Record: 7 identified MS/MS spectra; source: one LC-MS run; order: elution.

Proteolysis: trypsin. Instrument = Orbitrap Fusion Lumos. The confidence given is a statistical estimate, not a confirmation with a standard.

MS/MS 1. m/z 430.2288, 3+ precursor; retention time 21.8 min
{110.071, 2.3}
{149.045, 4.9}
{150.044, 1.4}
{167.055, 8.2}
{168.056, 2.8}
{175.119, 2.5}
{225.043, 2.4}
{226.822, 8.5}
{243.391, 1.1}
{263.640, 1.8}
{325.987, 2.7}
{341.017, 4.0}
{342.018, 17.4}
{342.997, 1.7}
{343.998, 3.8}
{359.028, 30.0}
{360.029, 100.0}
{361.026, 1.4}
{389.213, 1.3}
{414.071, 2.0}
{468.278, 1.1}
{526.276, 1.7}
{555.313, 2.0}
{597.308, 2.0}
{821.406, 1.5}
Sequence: [TMTpro]-YSHAHVDR
Confidence in the match: fairly high
Runners-up: none found
Observed mass: 1287.665 Da
Labelled peaks:
{110.071, 2.3} <immonium H>
{149.045, 4.9} <?>
{150.044, 1.4} <?>
{167.055, 8.2} <?>
{168.056, 2.8} <?>
{175.119, 2.5} <y(1)+>
{225.043, 2.4} <?>
{226.822, 8.5} <?>
{243.391, 1.1} <?>
{263.640, 1.8} <y(4)++>
{325.987, 2.7} <?>
{341.017, 4.0} <?>
{342.018, 17.4} <?>
{342.997, 1.7} <?>
{343.998, 3.8} <?>
{359.028, 30.0} <?>
{360.029, 100.0} <?>
{361.026, 1.4} <?>
{389.213, 1.3} <y(3)+>
{414.071, 2.0} <?>
{468.278, 1.1} <b(1)+>
{526.276, 1.7} <y(4)+>
{555.313, 2.0} <b(2)+>
{597.308, 2.0} <y(5)+>
{821.406, 1.5} <y(7)+>

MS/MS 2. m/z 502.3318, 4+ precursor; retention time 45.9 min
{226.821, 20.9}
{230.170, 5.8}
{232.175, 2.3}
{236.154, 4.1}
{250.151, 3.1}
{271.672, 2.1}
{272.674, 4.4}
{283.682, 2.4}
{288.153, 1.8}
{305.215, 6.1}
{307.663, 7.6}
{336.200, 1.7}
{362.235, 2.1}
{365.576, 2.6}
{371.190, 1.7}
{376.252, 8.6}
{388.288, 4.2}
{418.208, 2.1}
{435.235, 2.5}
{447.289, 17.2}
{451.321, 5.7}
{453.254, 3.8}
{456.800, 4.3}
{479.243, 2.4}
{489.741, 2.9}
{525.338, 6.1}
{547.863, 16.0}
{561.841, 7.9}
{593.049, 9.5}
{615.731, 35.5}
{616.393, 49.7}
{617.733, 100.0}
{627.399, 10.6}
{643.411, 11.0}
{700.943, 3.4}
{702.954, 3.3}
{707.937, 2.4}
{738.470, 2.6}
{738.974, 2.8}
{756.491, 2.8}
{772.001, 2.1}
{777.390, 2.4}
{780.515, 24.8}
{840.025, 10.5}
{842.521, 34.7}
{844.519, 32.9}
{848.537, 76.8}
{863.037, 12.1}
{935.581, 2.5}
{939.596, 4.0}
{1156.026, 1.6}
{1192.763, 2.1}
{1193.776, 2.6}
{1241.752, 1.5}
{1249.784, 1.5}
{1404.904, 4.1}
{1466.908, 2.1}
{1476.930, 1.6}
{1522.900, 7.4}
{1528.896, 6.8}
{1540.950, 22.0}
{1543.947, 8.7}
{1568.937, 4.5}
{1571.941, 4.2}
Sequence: [TMTpro]-AAPVIRPNK[TMTpro]K[TMTpro]
Confidence in the match: fairly high
Runners-up: none found
Observed mass: 2005.298 Da
Labelled peaks:
{226.821, 20.9} <?>
{230.170, 5.8} <?>
{232.175, 2.3} <?>
{236.154, 4.1} <?>
{250.151, 3.1} <?>
{271.672, 2.1} <?>
{272.674, 4.4} <?>
{283.682, 2.4} <?>
{288.153, 1.8} <?>
{305.215, 6.1} <whole tag>
{307.663, 7.6} <?>
{336.200, 1.7} <?>
{362.235, 2.1} <?>
{365.576, 2.6} <y(4)+++>
{371.190, 1.7} <?>
{376.252, 8.6} <b(1)+>
{388.288, 4.2} <?>
{418.208, 2.1} <?>
{435.235, 2.5} <?>
{447.289, 17.2} <b(2)+>
{451.321, 5.7} <y(1)+>
{453.254, 3.8} <?>
{456.800, 4.3} <b(6)++>
{479.243, 2.4} <?>
{489.741, 2.9} <?>
{525.338, 6.1} <?>
{547.863, 16.0} <y(4)++>
{561.841, 7.9} <?>
{593.049, 9.5} <?>
{615.731, 35.5} <?>
{616.393, 49.7} <?>
{617.733, 100.0} <?>
{627.399, 10.6} <?>
{643.411, 11.0} <b(4)+>
{700.943, 3.4} <?>
{702.954, 3.3} <?>
{707.937, 2.4} <?>
{738.470, 2.6} <?>
{738.974, 2.8} <?>
{756.491, 2.8} <b(5)+>
{772.001, 2.1} <y(8)-NH3++>
{777.390, 2.4} <?>
{780.515, 24.8} <y(8)++>
{840.025, 10.5} <?>
{842.521, 34.7} <?>
{844.519, 32.9} <?>
{848.537, 76.8} <?>
{863.037, 12.1} <?>
{935.581, 2.5} <?>
{939.596, 4.0} <?>
{1156.026, 1.6} <?>
{1192.763, 2.1} <?>
{1193.776, 2.6} <?>
{1241.752, 1.5} <?>
{1249.784, 1.5} <?>
{1404.904, 4.1} <?>
{1466.908, 2.1} <?>
{1476.930, 1.6} <?>
{1522.900, 7.4} <?>
{1528.896, 6.8} <?>
{1540.950, 22.0} <?>
{1543.947, 8.7} <?>
{1568.937, 4.5} <?>
{1571.941, 4.2} <?>

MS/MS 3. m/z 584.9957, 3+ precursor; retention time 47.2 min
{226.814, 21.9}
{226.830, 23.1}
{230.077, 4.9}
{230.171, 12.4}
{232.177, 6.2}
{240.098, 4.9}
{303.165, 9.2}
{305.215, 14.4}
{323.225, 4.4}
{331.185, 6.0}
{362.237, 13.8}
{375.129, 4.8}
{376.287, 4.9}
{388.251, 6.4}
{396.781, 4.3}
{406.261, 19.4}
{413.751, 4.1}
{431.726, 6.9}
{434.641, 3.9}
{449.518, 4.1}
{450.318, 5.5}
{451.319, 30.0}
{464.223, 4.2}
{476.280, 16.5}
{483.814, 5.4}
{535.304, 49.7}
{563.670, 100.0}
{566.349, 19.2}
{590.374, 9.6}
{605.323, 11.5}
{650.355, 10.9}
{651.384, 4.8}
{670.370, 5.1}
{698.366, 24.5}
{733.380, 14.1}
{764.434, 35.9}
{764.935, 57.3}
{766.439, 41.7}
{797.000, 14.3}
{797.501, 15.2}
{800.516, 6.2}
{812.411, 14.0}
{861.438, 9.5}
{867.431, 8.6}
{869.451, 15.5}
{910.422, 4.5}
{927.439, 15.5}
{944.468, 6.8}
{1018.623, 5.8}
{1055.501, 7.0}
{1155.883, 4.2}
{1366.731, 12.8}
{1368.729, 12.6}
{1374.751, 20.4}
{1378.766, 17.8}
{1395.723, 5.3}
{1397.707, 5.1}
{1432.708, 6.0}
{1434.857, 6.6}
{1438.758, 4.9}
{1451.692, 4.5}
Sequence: [TMTpro]-GNEQQVNLDK[TMTpro]
Confidence in the match: fairly high
Runners-up: none found
Observed mass: 1751.965 Da
Labelled peaks:
{226.814, 21.9} <?>
{226.830, 23.1} <?>
{230.077, 4.9} <?>
{230.171, 12.4} <?>
{232.177, 6.2} <?>
{240.098, 4.9} <?>
{303.165, 9.2} <?>
{305.215, 14.4} <whole tag>
{323.225, 4.4} <?>
{331.185, 6.0} <?>
{362.237, 13.8} <b(1)+>
{375.129, 4.8} <?>
{376.287, 4.9} <?>
{388.251, 6.4} <?>
{396.781, 4.3} <?>
{406.261, 19.4} <?>
{413.751, 4.1} <?>
{431.726, 6.9} <?>
{434.641, 3.9} <?>
{449.518, 4.1} <?>
{450.318, 5.5} <?>
{451.319, 30.0} <y(1)+>
{464.223, 4.2} <?>
{476.280, 16.5} <b(2)+>
{483.814, 5.4} <?>
{535.304, 49.7} <?>
{563.670, 100.0} <?>
{566.349, 19.2} <y(2)+>
{590.374, 9.6} <?>
{605.323, 11.5} <b(3)+>
{650.355, 10.9} <?>
{651.384, 4.8} <?>
{670.370, 5.1} <?>
{698.366, 24.5} <?>
{733.380, 14.1} <b(4)+>
{764.434, 35.9} <?>
{764.935, 57.3} <?>
{766.439, 41.7} <?>
{797.000, 14.3} <?>
{797.501, 15.2} <?>
{800.516, 6.2} <?>
{812.411, 14.0} <?>
{861.438, 9.5} <b(5)+>
{867.431, 8.6} <?>
{869.451, 15.5} <?>
{910.422, 4.5} <?>
{927.439, 15.5} <?>
{944.468, 6.8} <?>
{1018.623, 5.8} <?>
{1055.501, 7.0} <?>
{1155.883, 4.2} <?>
{1366.731, 12.8} <?>
{1368.729, 12.6} <?>
{1374.751, 20.4} <?>
{1378.766, 17.8} <?>
{1395.723, 5.3} <?>
{1397.707, 5.1} <?>
{1432.708, 6.0} <?>
{1434.857, 6.6} <?>
{1438.758, 4.9} <?>
{1451.692, 4.5} <?>

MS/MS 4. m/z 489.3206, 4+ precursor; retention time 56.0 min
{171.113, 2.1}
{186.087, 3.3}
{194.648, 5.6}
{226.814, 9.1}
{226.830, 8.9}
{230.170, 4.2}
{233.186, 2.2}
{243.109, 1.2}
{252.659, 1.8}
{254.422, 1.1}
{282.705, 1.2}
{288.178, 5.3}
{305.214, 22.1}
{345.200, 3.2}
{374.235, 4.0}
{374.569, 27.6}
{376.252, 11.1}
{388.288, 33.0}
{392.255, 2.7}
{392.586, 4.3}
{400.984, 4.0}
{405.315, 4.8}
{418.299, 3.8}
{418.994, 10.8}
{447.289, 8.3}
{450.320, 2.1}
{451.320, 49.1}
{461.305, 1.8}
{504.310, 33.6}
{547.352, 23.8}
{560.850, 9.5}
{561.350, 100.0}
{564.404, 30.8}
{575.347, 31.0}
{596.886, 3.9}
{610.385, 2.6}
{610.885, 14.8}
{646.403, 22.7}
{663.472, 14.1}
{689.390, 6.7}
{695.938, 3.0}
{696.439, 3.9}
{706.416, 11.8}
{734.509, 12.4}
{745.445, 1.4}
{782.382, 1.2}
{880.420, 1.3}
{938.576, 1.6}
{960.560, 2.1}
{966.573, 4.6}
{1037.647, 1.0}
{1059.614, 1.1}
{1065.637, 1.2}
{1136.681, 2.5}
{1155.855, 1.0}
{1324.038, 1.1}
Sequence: [TMTpro]-AAGANK[TMTpro]VAVIK[TMTpro]
Confidence in the match: high
Runners-up: none found
Observed mass: 1953.253 Da
Labelled peaks:
{171.113, 2.1} <int(VA)>
{186.087, 3.3} <int(AN)>
{194.648, 5.6} <?>
{226.814, 9.1} <?>
{226.830, 8.9} <?>
{230.170, 4.2} <?>
{233.186, 2.2} <?>
{243.109, 1.2} <int(GAN)>
{252.659, 1.8} <?>
{254.422, 1.1} <?>
{282.705, 1.2} <y(2)++>
{288.178, 5.3} <?>
{305.214, 22.1} <whole tag>
{345.200, 3.2} <?>
{374.235, 4.0} <?>
{374.569, 27.6} <?>
{376.252, 11.1} <b(1)+>
{388.288, 33.0} <?>
{392.255, 2.7} <?>
{392.586, 4.3} <?>
{400.984, 4.0} <?>
{405.315, 4.8} <?>
{418.299, 3.8} <?>
{418.994, 10.8} <?>
{447.289, 8.3} <b(2)+>
{450.320, 2.1} <?>
{451.320, 49.1} <y(1)+>
{461.305, 1.8} <?>
{504.310, 33.6} <b(3)+>
{547.352, 23.8} <a(4)+>
{560.850, 9.5} <?>
{561.350, 100.0} <b(6)++>
{564.404, 30.8} <y(2)+>
{575.347, 31.0} <b(4)+>
{596.886, 3.9} <?>
{610.385, 2.6} <?>
{610.885, 14.8} <b(7)++>
{646.403, 22.7} <b(8)++>
{663.472, 14.1} <y(3)+>
{689.390, 6.7} <b(5)+>
{695.938, 3.0} <b(9)++>
{696.439, 3.9} <b(9)++ M+1>
{706.416, 11.8} <?>
{734.509, 12.4} <y(4)+>
{745.445, 1.4} <?>
{782.382, 1.2} <?>
{880.420, 1.3} <?>
{938.576, 1.6} <?>
{960.560, 2.1} <?>
{966.573, 4.6} <?>
{1037.647, 1.0} <?>
{1059.614, 1.1} <?>
{1065.637, 1.2} <?>
{1136.681, 2.5} <?>
{1155.855, 1.0} <?>
{1324.038, 1.1} <?>

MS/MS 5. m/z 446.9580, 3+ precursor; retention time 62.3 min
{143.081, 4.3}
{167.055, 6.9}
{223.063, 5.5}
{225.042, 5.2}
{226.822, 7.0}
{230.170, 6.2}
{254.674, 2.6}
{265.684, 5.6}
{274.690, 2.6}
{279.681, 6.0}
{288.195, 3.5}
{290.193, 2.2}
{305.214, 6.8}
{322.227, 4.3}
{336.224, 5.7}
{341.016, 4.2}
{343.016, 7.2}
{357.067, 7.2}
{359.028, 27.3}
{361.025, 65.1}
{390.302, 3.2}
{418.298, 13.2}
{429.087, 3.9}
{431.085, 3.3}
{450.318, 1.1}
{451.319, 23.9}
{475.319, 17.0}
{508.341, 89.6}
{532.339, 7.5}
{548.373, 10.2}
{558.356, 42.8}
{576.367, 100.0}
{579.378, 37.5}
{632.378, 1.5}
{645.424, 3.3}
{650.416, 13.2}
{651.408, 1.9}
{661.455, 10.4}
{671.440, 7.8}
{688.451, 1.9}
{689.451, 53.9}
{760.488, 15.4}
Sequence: [TMTpro]-LGTLAAGK[TMTpro]
Confidence in the match: high
Runners-up: none found
Observed mass: 1337.852 Da
Labelled peaks:
{143.081, 4.3} <int(AA)>
{167.055, 6.9} <?>
{223.063, 5.5} <?>
{225.042, 5.2} <?>
{226.822, 7.0} <?>
{230.170, 6.2} <?>
{254.674, 2.6} <y(2)++>
{265.684, 5.6} <?>
{274.690, 2.6} <?>
{279.681, 6.0} <?>
{288.195, 3.5} <?>
{290.193, 2.2} <y(3)++>
{305.214, 6.8} <whole tag>
{322.227, 4.3} <?>
{336.224, 5.7} <?>
{341.016, 4.2} <?>
{343.016, 7.2} <?>
{357.067, 7.2} <?>
{359.028, 27.3} <?>
{361.025, 65.1} <?>
{390.302, 3.2} <a(1)+>
{418.298, 13.2} <b(1)+>
{429.087, 3.9} <?>
{431.085, 3.3} <?>
{450.318, 1.1} <?>
{451.319, 23.9} <y(1)+>
{475.319, 17.0} <b(2)+>
{508.341, 89.6} <y(2)+>
{532.339, 7.5} <?>
{548.373, 10.2} <a(3)+>
{558.356, 42.8} <b(3)-H2O+>
{576.367, 100.0} <b(3)+>
{579.378, 37.5} <y(3)+>
{632.378, 1.5} <?>
{645.424, 3.3} <?>
{650.416, 13.2} <y(4)+>
{651.408, 1.9} <?>
{661.455, 10.4} <a(4)+>
{671.440, 7.8} <b(4)-H2O+>
{688.451, 1.9} <?>
{689.451, 53.9} <b(4)+>
{760.488, 15.4} <b(5)+>

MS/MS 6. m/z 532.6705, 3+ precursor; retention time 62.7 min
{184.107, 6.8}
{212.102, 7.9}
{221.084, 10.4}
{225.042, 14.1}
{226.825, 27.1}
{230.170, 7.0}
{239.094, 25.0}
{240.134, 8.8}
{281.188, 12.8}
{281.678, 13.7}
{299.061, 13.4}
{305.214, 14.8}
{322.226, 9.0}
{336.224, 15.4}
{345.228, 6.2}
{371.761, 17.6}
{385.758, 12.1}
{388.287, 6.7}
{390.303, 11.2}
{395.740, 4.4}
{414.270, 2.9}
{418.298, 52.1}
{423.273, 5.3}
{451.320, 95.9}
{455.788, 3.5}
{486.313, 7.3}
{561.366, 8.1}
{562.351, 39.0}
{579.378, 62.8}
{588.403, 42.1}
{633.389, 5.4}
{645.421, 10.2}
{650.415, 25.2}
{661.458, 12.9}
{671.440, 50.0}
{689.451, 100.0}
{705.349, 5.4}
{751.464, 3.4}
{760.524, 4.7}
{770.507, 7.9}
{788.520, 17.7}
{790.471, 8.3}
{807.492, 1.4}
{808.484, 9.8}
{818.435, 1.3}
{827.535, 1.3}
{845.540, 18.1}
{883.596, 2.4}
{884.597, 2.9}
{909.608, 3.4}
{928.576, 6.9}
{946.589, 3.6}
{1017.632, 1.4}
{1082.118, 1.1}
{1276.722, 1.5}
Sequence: [TMTpro]-LIGTVGTAQK[TMTpro]
Confidence in the match: high
Runners-up: none found
Observed mass: 1594.990 Da
Labelled peaks:
{184.107, 6.8} <?>
{212.102, 7.9} <?>
{221.084, 10.4} <?>
{225.042, 14.1} <?>
{226.825, 27.1} <?>
{230.170, 7.0} <?>
{239.094, 25.0} <?>
{240.134, 8.8} <?>
{281.188, 12.8} <?>
{281.678, 13.7} <y(2)-NH3++>
{299.061, 13.4} <?>
{305.214, 14.8} <whole tag>
{322.226, 9.0} <?>
{336.224, 15.4} <?>
{345.228, 6.2} <?>
{371.761, 17.6} <?>
{385.758, 12.1} <?>
{388.287, 6.7} <?>
{390.303, 11.2} <a(1)+>
{395.740, 4.4} <y(5)-H2O++>
{414.270, 2.9} <?>
{418.298, 52.1} <b(1)+>
{423.273, 5.3} <?>
{451.320, 95.9} <y(1)+>
{455.788, 3.5} <?>
{486.313, 7.3} <?>
{561.366, 8.1} <y(2)-H2O+>
{562.351, 39.0} <y(2)-NH3+>
{579.378, 62.8} <y(2)+>
{588.403, 42.1} <b(3)+>
{633.389, 5.4} <y(3)-NH3+>
{645.421, 10.2} <?>
{650.415, 25.2} <y(3)+>
{661.458, 12.9} <a(4)+>
{671.440, 50.0} <b(4)-H2O+>
{689.451, 100.0} <b(4)+>
{705.349, 5.4} <?>
{751.464, 3.4} <y(4)+>
{760.524, 4.7} <a(5)+>
{770.507, 7.9} <b(5)-H2O+>
{788.520, 17.7} <b(5)+>
{790.471, 8.3} <y(5)-H2O+>
{807.492, 1.4} <?>
{808.484, 9.8} <y(5)+>
{818.435, 1.3} <?>
{827.535, 1.3} <b(6)-H2O+>
{845.540, 18.1} <b(6)+>
{883.596, 2.4} <?>
{884.597, 2.9} <?>
{909.608, 3.4} <?>
{928.576, 6.9} <b(7)-H2O+>
{946.589, 3.6} <b(7)+>
{1017.632, 1.4} <b(8)+>
{1082.118, 1.1} <?>
{1276.722, 1.5} <?>

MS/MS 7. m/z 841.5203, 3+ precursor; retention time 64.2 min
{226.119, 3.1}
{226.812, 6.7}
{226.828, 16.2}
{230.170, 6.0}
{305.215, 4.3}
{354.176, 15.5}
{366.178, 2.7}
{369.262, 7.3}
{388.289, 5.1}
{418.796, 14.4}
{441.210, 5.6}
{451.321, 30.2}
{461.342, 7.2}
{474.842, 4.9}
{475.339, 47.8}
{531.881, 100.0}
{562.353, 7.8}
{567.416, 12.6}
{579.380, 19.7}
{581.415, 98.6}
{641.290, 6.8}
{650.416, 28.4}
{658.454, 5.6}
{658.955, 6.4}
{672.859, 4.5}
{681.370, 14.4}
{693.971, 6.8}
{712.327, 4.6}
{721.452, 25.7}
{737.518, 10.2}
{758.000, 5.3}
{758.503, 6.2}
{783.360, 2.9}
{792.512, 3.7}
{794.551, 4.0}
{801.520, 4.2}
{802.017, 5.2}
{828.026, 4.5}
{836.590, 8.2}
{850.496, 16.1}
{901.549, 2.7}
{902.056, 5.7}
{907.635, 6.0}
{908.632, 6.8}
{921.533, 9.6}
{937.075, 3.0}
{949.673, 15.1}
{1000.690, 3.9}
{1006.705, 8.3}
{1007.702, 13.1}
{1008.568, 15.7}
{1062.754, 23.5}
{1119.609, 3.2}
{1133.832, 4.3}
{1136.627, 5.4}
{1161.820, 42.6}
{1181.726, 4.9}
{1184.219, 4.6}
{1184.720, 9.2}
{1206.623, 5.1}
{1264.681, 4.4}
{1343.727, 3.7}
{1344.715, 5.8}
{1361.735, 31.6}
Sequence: [TMTpro]-K[TMTpro]VILVPGAQSAEAAQK[TMTpro]
Confidence in the match: high
Runners-up: none found
Observed mass: 2521.539 Da
Labelled peaks:
{226.119, 3.1} <int(PGA)>
{226.812, 6.7} <?>
{226.828, 16.2} <?>
{230.170, 6.0} <?>
{305.215, 4.3} <whole tag>
{354.176, 15.5} <int(PGAQ)>
{366.178, 2.7} <?>
{369.262, 7.3} <b(1)++>
{388.289, 5.1} <?>
{418.796, 14.4} <b(2)++>
{441.210, 5.6} <int(PGAQS)>
{451.321, 30.2} <y(1)+>
{461.342, 7.2} <?>
{474.842, 4.9} <?>
{475.339, 47.8} <b(3)++>
{531.881, 100.0} <b(4)++>
{562.353, 7.8} <y(2)-NH3+>
{567.416, 12.6} <?>
{579.380, 19.7} <y(2)+>
{581.415, 98.6} <b(5)++>
{641.290, 6.8} <?>
{650.416, 28.4} <y(3)+>
{658.454, 5.6} <b(7)++>
{658.955, 6.4} <b(7)++ M+1>
{672.859, 4.5} <y(11)-NH3++>
{681.370, 14.4} <y(11)++>
{693.971, 6.8} <b(8)++>
{712.327, 4.6} <?>
{721.452, 25.7} <y(4)+>
{737.518, 10.2} <b(1)+>
{758.000, 5.3} <b(9)++>
{758.503, 6.2} <b(9)++ M+1>
{783.360, 2.9} <?>
{792.512, 3.7} <b(10)-H2O++>
{794.551, 4.0} <?>
{801.520, 4.2} <b(10)++>
{802.017, 5.2} <b(10)++ M+1>
{828.026, 4.5} <b(11)-H2O++>
{836.590, 8.2} <b(2)+>
{850.496, 16.1} <y(5)+>
{901.549, 2.7} <b(12)++>
{902.056, 5.7} <b(12)++ M+1>
{907.635, 6.0} <?>
{908.632, 6.8} <?>
{921.533, 9.6} <y(6)+>
{937.075, 3.0} <b(13)++>
{949.673, 15.1} <b(3)+>
{1000.690, 3.9} <?>
{1006.705, 8.3} <?>
{1007.702, 13.1} <?>
{1008.568, 15.7} <y(7)+>
{1062.754, 23.5} <b(4)+>
{1119.609, 3.2} <?>
{1133.832, 4.3} <a(5)+>
{1136.627, 5.4} <y(8)+>
{1161.820, 42.6} <b(5)+>
{1181.726, 4.9} <?>
{1184.219, 4.6} <?>
{1184.720, 9.2} <?>
{1206.623, 5.1} <?>
{1264.681, 4.4} <y(10)+>
{1343.727, 3.7} <y(11)-H2O+>
{1344.715, 5.8} <y(11)-NH3+>
{1361.735, 31.6} <y(11)+>